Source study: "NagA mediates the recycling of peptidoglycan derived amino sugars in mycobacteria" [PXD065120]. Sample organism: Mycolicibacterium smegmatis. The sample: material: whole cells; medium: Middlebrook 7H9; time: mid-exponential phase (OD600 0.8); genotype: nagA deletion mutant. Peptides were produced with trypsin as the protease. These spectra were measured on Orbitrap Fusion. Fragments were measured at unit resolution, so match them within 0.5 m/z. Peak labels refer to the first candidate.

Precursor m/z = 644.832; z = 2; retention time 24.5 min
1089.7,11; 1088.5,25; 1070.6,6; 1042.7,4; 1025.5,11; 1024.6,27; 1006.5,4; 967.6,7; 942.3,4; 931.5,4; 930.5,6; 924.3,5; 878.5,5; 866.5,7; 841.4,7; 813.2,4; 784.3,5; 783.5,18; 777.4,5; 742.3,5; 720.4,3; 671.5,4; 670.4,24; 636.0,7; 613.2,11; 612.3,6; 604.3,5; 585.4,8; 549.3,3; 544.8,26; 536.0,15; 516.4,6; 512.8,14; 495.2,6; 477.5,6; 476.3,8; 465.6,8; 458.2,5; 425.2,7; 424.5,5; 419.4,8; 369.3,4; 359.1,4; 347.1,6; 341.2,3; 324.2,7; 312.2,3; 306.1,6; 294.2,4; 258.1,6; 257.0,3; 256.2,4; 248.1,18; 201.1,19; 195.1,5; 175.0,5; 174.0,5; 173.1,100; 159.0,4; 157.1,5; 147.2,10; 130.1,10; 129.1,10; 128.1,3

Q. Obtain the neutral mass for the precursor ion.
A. Using (m/z − 1.00728) × 2, the mass is 1287.649 Da.

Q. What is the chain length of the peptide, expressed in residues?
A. Peptide length = 12 residues.

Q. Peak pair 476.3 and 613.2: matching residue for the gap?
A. The gap comes to 136.9. The residue that fits is histidine (H), residue mass 137.1.

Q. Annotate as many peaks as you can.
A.
  147.2 y_1
  248.1 y_2
  347.1 y_3
  476.3 y_4
  613.2 y_5
  670.4 y_6
  783.5 y_7
  930.5 y_8
  1088.5 y_10
  544.8 y_10^2+
  201.1 b_2
  258.1 b_3
  129.1 y_1-H2O
  1070.6 y_10-H2O
  536.0 y_10-H2O^2+
  585.4 y_11-H2O^2+
  341.2 b_4-H2O
  924.3 b_9-H2O
  173.1 a_2
  671.5 y_6 isotope
  784.3 y_7 isotope
  931.5 y_8 isotope
  1089.7 y_10 isotope

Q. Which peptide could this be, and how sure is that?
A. TVGTM[Oxidation]LGHEVTK, confident

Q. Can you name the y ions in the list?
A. y1, y2, y3, y4, y5, y6, y7, y8 and y10.